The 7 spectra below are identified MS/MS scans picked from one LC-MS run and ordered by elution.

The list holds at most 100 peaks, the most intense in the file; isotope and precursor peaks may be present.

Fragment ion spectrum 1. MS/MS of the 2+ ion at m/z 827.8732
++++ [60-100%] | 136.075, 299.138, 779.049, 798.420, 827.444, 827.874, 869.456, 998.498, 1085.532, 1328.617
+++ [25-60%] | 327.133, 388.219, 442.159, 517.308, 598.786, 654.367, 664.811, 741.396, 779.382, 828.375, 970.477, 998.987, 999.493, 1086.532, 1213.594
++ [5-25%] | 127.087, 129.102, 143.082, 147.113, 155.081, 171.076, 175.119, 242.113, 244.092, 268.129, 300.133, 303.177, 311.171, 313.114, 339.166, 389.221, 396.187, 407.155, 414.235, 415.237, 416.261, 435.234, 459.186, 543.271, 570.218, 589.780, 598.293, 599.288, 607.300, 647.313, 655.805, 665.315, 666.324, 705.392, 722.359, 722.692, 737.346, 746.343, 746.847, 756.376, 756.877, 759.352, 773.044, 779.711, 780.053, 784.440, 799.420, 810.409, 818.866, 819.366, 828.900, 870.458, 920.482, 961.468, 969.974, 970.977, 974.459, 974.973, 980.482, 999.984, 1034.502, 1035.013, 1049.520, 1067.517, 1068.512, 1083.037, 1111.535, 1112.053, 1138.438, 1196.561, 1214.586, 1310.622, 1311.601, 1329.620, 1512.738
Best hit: YYN(deam)QSEAGSHTLQR, probability 0.99
PTMs: deamidation on N3 | Cleavages seen: 13 of 13 | Measured neutral mass: 1653.732 Da
Marked peaks:
* 136.075 = imm. Y
* 175.119 = y1
* 244.092 = N(deam)Q internal
* 299.138 = a2
* 303.177 = y2
* 327.133 = b2
* 407.155 = YN(deam)Q internal
* 416.261 = y3
* 435.234 = y8++
* 442.159 = b3
* 517.308 = y4
* 543.271 = y10++
* 570.218 = b4
* 598.293 = y11-H2O++
* 598.786 = y11-NH3++
* 599.288 = y11-NH3++ 13C
* 607.300 = y11++
* 654.367 = y5
* 655.805 = y12-H2O++
* 664.811 = y12++
* 665.315 = y12++ 13C
* 737.346 = y13-H2O++
* 741.396 = y6
* 746.343 = y13++
* 746.847 = y13++ 13C
* 798.420 = y7
* 799.420 = y7 13C
* 818.866 = precursor-H2O++
* 819.366 = precursor-H2O++ 13C
* 827.874 = precursor++
* 828.375 = precursor++ 13C
* 869.456 = y8
* 870.458 = y8 13C
* 980.482 = y9-H2O
* 998.498 = y9
* 999.493 = y9 13C
* 1067.517 = y10-H2O
* 1068.512 = y10-H2O 13C
* 1085.532 = y10
* 1086.532 = y10 13C
* 1138.438 = b10
* 1196.561 = y11-NH3
* 1213.594 = y11
* 1311.601 = y12-NH3
* 1328.617 = y12
* 1329.620 = y12 13C

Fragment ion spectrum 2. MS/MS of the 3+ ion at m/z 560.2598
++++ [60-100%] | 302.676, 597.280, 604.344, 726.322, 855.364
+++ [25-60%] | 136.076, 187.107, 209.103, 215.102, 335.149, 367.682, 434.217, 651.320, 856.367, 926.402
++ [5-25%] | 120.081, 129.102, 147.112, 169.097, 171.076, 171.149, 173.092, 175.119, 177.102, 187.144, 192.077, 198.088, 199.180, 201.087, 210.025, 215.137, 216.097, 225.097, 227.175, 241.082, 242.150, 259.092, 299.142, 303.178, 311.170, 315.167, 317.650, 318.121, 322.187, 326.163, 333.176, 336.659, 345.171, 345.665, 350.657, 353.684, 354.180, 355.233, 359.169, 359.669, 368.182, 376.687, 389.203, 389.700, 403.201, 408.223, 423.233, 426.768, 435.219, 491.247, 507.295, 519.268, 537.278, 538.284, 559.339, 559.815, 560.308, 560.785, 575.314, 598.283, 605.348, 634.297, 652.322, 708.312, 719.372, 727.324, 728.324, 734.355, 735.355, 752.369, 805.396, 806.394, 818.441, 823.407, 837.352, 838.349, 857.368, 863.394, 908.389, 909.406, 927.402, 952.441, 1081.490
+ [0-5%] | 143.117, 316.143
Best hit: AHITNNTAEEYVC(cam)R via the M+1 peak, probability 0.90
PTMs: carbamidomethylation on C13 | Cleavages seen: 12 of 13 | Measured neutral mass: 1677.758 Da (M+1 peak)
Marked peaks:
* 136.076 = imm. Y
* 173.092 = TA internal
* 175.119 = y1
* 187.144 = IT-CO internal
* 198.088 = TN-H2O internal
* 201.087 = AE internal
* 209.103 = b2
* 215.137 = IT internal
* 216.097 = TN internal
* 241.082 = EE-H2O internal
* 259.092 = EE internal
* 299.142 = y4++
* 317.650 = b6-NH3++
* 318.121 = y2-NH3
* 322.187 = b3
* 326.163 = b6++
* 335.149 = y2
* 367.682 = b7-H2O++
* 368.182 = b7-H2O++ 13C
* 376.687 = b7++
* 403.201 = b8-H2O++
* 423.233 = b4
* 434.217 = y3
* 435.219 = y3 13C
* 519.268 = b5-H2O
* 537.278 = b5
* 538.284 = b5 13C
* 597.280 = y4
* 598.283 = y4 13C
* 634.297 = b6-NH3
* 651.320 = b6
* 652.322 = b6 13C
* 708.312 = y5-H2O
* 726.322 = y5
* 727.324 = y5 13C
* 728.324 = y5 13C2
* 734.355 = b7-H2O
* 735.355 = b7-H2O 13C
* 752.369 = b7
* 805.396 = b8-H2O
* 806.394 = b8-H2O 13C
* 823.407 = b8
* 837.352 = y6-H2O
* 838.349 = y6-H2O 13C
* 855.364 = y6
* 856.367 = y6 13C
* 857.368 = y6 13C2
* 908.389 = y7-H2O
* 926.402 = y7
* 927.402 = y7 13C
* 952.441 = b9
* 1081.490 = b10

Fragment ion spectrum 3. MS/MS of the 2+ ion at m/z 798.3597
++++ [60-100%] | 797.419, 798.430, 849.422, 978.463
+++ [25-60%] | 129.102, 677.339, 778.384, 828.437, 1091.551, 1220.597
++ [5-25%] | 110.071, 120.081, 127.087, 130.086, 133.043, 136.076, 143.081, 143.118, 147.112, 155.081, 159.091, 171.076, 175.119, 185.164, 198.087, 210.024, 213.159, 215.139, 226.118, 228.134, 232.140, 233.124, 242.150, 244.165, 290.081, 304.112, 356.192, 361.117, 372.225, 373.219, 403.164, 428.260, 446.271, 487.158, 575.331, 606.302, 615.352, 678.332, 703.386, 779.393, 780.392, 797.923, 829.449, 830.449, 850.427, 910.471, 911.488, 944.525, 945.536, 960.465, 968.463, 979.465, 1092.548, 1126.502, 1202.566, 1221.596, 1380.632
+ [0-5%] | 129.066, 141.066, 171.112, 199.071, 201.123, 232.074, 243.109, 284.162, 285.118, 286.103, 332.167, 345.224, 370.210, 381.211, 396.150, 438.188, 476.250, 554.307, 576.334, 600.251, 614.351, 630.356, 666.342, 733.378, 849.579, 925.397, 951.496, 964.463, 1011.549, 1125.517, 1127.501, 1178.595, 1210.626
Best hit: GSAC(cam)ELEATAC(cam)TLGR, probability 0.99
PTMs: carbamidomethylation on C4 and carbamidomethylation on C11 | Cleavages seen: 12 of 14 | Measured neutral mass: 1594.705 Da
Marked peaks:
* 133.043 = imm. C(cam)
* 143.118 = LG-CO internal
* 171.112 = LG internal
* 175.119 = y1
* 198.087 = b3-H2O
* 215.139 = TL internal
* 232.074 = AC(cam) internal
* 232.140 = y2
* 290.081 = C(cam)E internal
* 345.224 = y3
* 361.117 = AC(cam)E internal
* 403.164 = C(cam)EL internal
* 428.260 = y4-H2O
* 446.271 = y4
* 487.158 = b5-H2O
* 600.251 = b6-H2O
* 606.302 = y5
* 677.339 = y6
* 778.384 = y7
* 779.393 = y7 13C
* 780.392 = y7 13C2
* 849.422 = y8
* 850.427 = y8 13C
* 960.465 = y9-H2O
* 978.463 = y9
* 979.465 = y9 13C
* 1091.551 = y10
* 1092.548 = y10 13C
* 1202.566 = y11-H2O
* 1220.597 = y11
* 1221.596 = y11 13C
* 1380.632 = y12

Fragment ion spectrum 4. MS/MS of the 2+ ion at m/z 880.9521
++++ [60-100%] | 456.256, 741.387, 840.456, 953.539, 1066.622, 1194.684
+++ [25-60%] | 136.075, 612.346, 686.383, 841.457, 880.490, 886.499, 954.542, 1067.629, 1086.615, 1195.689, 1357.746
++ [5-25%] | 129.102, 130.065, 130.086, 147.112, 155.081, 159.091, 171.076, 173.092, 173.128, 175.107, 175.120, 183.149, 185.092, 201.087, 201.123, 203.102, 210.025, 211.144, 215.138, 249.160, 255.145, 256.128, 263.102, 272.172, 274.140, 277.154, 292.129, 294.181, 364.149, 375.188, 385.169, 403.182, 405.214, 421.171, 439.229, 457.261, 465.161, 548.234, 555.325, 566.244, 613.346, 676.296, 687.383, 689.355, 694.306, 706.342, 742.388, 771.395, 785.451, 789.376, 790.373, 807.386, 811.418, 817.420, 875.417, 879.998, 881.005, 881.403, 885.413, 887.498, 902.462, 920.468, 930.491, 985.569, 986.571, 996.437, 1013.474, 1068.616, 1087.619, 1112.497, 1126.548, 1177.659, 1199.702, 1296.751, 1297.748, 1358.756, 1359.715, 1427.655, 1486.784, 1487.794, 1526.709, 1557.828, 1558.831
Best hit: TTAEYQLLVEGVPSPR via the M+1 peak, probability 0.90
PTMs: none | Cleavages seen: 13 of 15 | Measured neutral mass: 1759.890 Da (M+1 peak)
Marked peaks:
* 136.075 = imm. Y
* 155.081 = TA-H2O internal
* 173.092 = TA internal
* 175.107 = a2
* 175.120 = y1
* 185.092 = b2-H2O
* 201.087 = AE internal
* 203.102 = b2
* 255.145 = y2-NH3
* 256.128 = b3-H2O
* 272.172 = y2
* 274.140 = b3
* 292.129 = YQ internal
* 364.149 = AEY internal
* 375.188 = a4
* 385.169 = b4-H2O
* 403.182 = b4
* 405.214 = YQL internal
* 421.171 = EYQ internal
* 439.229 = y4-NH3
* 456.256 = y4
* 457.261 = y4 13C
* 548.234 = b5-H2O
* 555.325 = y5
* 566.244 = b5
* 612.346 = y6
* 613.346 = y6 13C
* 676.296 = b6-H2O
* 694.306 = b6
* 741.387 = y7
* 742.388 = y7 13C
* 789.376 = b7-H2O
* 790.373 = b7-H2O 13C
* 807.386 = b7
* 840.456 = y8
* 841.457 = y8 13C
* 902.462 = b8-H2O
* 920.468 = b8
* 953.539 = y9
* 954.542 = y9 13C
* 1066.622 = y10
* 1067.629 = y10 13C
* 1177.659 = y11-NH3
* 1194.684 = y11
* 1195.689 = y11 13C
* 1357.746 = y12
* 1358.756 = y12 13C
* 1486.784 = y13
* 1487.794 = y13 13C
* 1557.828 = y14
* 1558.831 = y14 13C

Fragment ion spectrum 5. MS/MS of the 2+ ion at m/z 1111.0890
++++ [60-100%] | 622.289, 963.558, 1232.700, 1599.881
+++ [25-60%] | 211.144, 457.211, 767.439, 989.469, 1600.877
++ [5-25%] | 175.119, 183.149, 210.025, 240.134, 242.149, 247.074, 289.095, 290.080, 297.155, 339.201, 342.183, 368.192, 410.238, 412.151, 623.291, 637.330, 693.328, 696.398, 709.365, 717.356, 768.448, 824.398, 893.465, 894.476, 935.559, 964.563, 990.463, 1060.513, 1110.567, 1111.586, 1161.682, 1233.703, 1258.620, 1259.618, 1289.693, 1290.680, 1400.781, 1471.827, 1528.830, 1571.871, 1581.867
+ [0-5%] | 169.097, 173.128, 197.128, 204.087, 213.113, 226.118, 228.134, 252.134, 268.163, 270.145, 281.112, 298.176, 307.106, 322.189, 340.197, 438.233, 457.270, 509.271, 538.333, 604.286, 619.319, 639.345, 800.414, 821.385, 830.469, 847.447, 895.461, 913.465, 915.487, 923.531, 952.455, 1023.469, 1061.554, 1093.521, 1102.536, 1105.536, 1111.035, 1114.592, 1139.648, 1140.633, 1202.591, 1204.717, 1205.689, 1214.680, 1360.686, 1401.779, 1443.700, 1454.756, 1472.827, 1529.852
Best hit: KPAAGLSAAPVPTAPAAGAPLMDF, probability 0.99
PTMs: none | Cleavages seen: 12 of 23 | Measured neutral mass: 2220.163 Da
Marked peaks:
* 169.097 = PA internal
* 183.149 = PL-CO internal
* 197.128 = PV internal
* 211.144 = PL internal
* 226.118 = GAP internal
* 240.134 = PAA internal
* 242.149 = AGL internal
* 247.074 = MD internal
* 252.134 = PTA-H2O internal
* 268.163 = APV internal
* 270.145 = PTA internal
* 281.112 = y2
* 297.155 = PAAG internal
* 298.176 = VPT internal
* 339.201 = AAPV internal
* 342.183 = PLM internal
* 368.192 = PAAGA internal
* 410.238 = PAAGL internal
* 412.151 = y3
* 438.233 = PTAPA internal
* 457.211 = PLMD internal
* 509.271 = PTAPAA internal
* 538.333 = b6
* 604.286 = y5-H2O
* 622.289 = y5
* 623.291 = y5 13C
* 693.328 = y6
* 696.398 = b8
* 767.439 = b9
* 768.448 = b9 13C
* 821.385 = y8
* 935.559 = a11
* 963.558 = b11
* 964.563 = b11 13C
* 989.469 = y10
* 1060.513 = y11
* 1161.682 = b13
* 1214.680 = b14-H2O
* 1232.700 = b14
* 1233.703 = b14 13C
* 1258.620 = y13
* 1259.618 = y13 13C
* 1400.781 = b16
* 1401.779 = b16 13C
* 1454.756 = y15
* 1471.827 = b17
* 1472.827 = b17 13C
* 1528.830 = b18
* 1581.867 = b19-H2O
* 1599.881 = b19
* 1600.877 = b19 13C

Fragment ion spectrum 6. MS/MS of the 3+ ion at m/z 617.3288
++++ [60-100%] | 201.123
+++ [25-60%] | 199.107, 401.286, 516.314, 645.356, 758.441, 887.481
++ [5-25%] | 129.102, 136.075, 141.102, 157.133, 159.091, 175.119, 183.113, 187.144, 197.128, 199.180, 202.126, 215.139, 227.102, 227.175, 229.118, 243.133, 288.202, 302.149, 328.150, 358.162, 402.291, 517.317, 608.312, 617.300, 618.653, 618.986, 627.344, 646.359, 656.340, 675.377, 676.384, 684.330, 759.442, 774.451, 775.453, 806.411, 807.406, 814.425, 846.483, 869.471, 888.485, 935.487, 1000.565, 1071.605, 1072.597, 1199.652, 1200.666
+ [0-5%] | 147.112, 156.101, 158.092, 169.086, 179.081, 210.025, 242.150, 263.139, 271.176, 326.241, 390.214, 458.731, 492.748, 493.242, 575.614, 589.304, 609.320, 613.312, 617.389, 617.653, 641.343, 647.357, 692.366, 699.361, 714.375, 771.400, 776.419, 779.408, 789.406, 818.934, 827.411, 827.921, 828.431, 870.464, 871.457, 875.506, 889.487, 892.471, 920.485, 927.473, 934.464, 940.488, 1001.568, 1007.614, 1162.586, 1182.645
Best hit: (carb)-DHNKIQAIELEDLLR, probability 0.99
PTMs: carbamylation on the N-terminus | Cleavages seen: 11 of 14 | Measured neutral mass: 1848.965 Da
Marked peaks:
* 158.092 = y1-NH3
* 175.119 = y1
* 271.176 = y2-NH3
* 288.202 = y2
* 358.162 = LED internal
* 401.286 = y3
* 402.291 = y3 13C
* 516.314 = y4
* 517.317 = y4 13C
* 627.344 = y5-H2O
* 645.356 = y5
* 646.359 = y5 13C
* 647.357 = y5 13C2
* 758.441 = y6
* 759.442 = y6 13C
* 846.483 = y14++
* 869.471 = y7-H2O
* 887.481 = y7
* 888.485 = y7 13C
* 889.487 = y7 13C2
* 1000.565 = y8
* 1001.568 = y8 13C
* 1071.605 = y9
* 1182.645 = y10-NH3
* 1199.652 = y10
* 1200.666 = y10 13C

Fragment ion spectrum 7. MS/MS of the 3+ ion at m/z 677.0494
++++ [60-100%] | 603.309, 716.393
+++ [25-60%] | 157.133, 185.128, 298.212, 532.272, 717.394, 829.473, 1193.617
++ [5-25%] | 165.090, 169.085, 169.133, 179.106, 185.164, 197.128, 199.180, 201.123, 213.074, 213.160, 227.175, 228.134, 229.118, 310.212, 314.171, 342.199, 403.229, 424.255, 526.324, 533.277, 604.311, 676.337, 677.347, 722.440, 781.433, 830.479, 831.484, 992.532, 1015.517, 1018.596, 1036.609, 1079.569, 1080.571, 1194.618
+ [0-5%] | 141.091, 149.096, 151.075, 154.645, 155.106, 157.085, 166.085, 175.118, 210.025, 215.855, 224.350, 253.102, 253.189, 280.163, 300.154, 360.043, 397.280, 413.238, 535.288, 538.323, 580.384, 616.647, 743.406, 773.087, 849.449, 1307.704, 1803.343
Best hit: ALLVEPVINSYLLAERDL via the M+1 peak, probability 0.90
PTMs: none | Cleavages seen: 13 of 17 | Measured neutral mass: 2028.126 Da (M+1 peak)
Marked peaks:
* 157.133 = a2
* 169.133 = PV-CO internal
* 185.128 = b2
* 185.164 = LV-CO internal
* 197.128 = PV internal
* 199.180 = LL-CO internal
* 213.160 = LV internal
* 227.175 = LL internal
* 228.134 = IN internal
* 229.118 = y2-H2O
* 298.212 = b3
* 310.212 = PVI internal
* 314.171 = LAE internal
* 397.280 = b4
* 403.229 = y3
* 424.255 = PVIN internal
* 526.324 = b5
* 532.272 = y4
* 533.277 = y4 13C
* 603.309 = y5
* 604.311 = y5 13C
* 716.393 = y6
* 717.394 = y6 13C
* 722.440 = b7
* 743.406 = y13-NH3++
* 829.473 = y7
* 830.479 = y7 13C
* 831.484 = y7 13C2
* 992.532 = y8
* 1018.596 = b10-H2O
* 1036.609 = b10
* 1079.569 = y9
* 1080.571 = y9 13C
* 1193.617 = y10
* 1194.618 = y10 13C

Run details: The sample analysed here came from Homo sapiens. Sample conditions: material: lung tissue; clinical group: adjacent non-malignant lung tissue; method: nanoLC-MS/MS, Q Exactive Plus, data-dependent, label-free. Ion dissociation was performed by HCD.